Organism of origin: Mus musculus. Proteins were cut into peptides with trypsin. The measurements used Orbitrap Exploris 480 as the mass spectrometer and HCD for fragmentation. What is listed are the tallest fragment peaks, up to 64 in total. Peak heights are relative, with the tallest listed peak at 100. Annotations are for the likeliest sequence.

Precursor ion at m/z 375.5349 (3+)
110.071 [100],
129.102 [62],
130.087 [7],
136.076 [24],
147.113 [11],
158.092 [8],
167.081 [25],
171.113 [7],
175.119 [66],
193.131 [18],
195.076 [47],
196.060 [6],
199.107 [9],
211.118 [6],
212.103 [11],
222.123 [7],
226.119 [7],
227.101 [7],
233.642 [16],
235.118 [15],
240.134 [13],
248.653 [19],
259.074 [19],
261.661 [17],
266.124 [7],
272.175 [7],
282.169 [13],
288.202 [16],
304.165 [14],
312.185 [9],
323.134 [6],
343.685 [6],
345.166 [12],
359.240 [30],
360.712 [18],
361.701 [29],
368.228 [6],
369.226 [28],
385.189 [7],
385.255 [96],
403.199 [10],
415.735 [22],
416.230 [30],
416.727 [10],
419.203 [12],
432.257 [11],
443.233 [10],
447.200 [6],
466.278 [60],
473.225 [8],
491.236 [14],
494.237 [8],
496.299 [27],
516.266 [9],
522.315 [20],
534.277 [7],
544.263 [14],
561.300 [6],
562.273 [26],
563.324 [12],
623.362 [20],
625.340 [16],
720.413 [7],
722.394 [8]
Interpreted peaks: imm(H) = 110.07; y1-NH3 = 158.09; y1 = 175.12; internal GAP = 226.12; y4(2+) = 233.64; b2 = 235.12; y2 = 272.18; y5(2+) = 282.17; b3-H2O = 345.17; y3 = 369.23; y4 = 466.28; b5-H2O = 473.23; b5 = 491.24; a6 = 534.28; b6-H2O = 544.26; b6 = 562.27; y5 = 563.32
Peptide call: HPQAGAPPPPR 0.99
Chemical formula: C50H77N17O13 | Monoisotopic mass: 1123.5887 Da | Precursor mass error: -5.2 ppm | Bond coverage: 7 of 10 | Source protein: Vacuolar protein sorting-associated protein 37B (Vps37b, Q8R0J7) | Protein's organism: Mus musculus | Measured neutral mass: 1123.583 Da | Residues the ladder does not order: H1-P2, Q3-G5